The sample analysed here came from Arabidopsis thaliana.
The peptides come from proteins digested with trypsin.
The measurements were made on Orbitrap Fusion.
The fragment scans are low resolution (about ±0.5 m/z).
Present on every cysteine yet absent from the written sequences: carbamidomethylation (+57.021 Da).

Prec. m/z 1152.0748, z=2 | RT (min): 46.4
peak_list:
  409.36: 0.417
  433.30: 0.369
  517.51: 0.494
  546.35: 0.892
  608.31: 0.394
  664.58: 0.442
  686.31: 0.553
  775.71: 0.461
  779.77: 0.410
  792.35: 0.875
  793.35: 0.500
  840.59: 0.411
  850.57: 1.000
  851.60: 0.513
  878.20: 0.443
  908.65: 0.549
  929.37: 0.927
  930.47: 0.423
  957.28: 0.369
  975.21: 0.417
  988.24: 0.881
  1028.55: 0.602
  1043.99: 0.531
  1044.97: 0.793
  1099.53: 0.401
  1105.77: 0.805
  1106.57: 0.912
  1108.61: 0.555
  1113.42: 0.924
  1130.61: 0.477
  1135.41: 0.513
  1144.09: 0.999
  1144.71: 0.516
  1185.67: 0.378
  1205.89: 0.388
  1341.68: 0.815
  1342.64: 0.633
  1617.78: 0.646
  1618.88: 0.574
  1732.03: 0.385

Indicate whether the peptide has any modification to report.
No, none.

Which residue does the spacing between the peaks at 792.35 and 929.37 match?
The residue mass of histidine (H) is 137.06, which matches the gap of 137.02.

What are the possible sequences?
{"SELKDLYINQAVHMDISGNR": "99%"}

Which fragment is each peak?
{"y8": 929.37, "y5": 546.35, "y7": 792.35, "y12": 1341.68, "y14": 1617.78, "y12 isotope": 1342.64, "y9": 1028.55, "y14 isotope": 1618.88, "y19^2": 1108.61, "b6": 686.31, "y18^2": 1043.99, "y7 isotope": 793.35, "y8 isotope": 930.47, "y10": 1099.53, "y4": 433.30}

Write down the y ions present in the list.
y4, y5, y7, y8, y9, y10, y12, y14, y18 and y19.